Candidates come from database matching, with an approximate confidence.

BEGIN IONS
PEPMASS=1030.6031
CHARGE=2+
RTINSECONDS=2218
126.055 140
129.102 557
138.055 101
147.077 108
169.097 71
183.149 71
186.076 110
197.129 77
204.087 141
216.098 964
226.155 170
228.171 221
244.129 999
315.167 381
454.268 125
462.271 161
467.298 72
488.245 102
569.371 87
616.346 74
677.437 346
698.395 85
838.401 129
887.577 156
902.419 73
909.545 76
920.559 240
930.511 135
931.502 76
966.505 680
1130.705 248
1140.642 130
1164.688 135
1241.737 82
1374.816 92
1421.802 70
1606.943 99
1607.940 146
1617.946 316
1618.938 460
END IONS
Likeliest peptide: TNVKPVYQPLPKLQPLPQ, 0.99
PTMs: none | Calculated mass: 2059.1830 Da | Protein: Flocculation protein FLO11-like (LOC103511253, A0A1S3D5Y9) | Residues: 145-162 | Neutral mass: 2059.192 Da | Residues whose order the peaks leave open: T1-N2, P5-V6, Y7-Q8, P9-L10, P11-Q14, P15-L16
Peaks accounted for:
- y1+, 147.077
- int. PV, 197.129
- b2+, 216.098
- int. KP, 226.155
- int. VK, 228.171
- y2+, 244.129
- b3+, 315.167
- y4+, 454.268
- int. PKLQ, 467.298
- int. PLPKLQ, 677.437
- int. PVYQPL, 698.395
- y8+, 920.559
- b8+, 930.511
- y10+, 1130.705
- b10+, 1140.642
- y11-NH3+, 1241.737
- y12+, 1421.802
- b14+, 1606.943
- b14+ M+1, 1607.940
- y14+, 1617.946
- y14+ M+1, 1618.938

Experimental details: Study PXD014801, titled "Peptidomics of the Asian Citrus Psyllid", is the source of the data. The sample was sourced from Diaphorina citri. The peptides were measured without protease digestion. Instrument: Orbitrap Fusion Lumos.